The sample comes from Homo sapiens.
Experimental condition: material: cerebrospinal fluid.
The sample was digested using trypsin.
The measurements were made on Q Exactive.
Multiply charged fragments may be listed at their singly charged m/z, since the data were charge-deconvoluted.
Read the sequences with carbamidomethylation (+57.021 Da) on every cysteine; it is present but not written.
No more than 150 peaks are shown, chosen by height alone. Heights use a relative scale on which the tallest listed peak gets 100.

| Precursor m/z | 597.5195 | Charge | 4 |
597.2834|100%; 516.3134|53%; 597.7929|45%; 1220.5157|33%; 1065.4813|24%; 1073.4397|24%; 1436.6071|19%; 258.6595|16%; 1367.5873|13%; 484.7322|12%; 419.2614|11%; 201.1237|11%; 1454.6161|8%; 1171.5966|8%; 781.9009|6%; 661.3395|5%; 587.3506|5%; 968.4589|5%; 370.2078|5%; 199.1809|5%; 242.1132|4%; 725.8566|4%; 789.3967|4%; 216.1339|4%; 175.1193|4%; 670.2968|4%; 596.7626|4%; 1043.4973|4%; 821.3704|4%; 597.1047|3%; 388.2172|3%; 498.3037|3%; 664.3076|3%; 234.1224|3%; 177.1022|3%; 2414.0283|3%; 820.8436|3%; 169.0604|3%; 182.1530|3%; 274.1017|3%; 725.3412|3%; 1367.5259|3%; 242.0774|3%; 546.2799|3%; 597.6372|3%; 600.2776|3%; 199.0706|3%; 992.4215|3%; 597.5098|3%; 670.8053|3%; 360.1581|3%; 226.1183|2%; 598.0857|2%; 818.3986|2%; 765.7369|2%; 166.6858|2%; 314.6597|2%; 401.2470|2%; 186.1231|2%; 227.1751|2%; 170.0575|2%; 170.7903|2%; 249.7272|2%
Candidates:
- IN[Deamidated]HCRFDEFFSEGCAPGSKK (confidence 80%)
Neutral mass: 2386.049 Da
Ion assignments: 201.12: a2; 216.13: int. SK; 226.12: int. APG; 242.11: int. PGS; 258.66: y5²⁺; 274.10: int. SEG; 370.21: int. PGSK; 401.25: y4-H2O; 419.26: y4; 498.30: y5-H2O; 516.31: y5; 587.35: y6; 820.84: b13²⁺; 1073.44: b8; 1220.52: b9; 1367.59: b10; 1436.61: b11-H2O; 1454.62: b11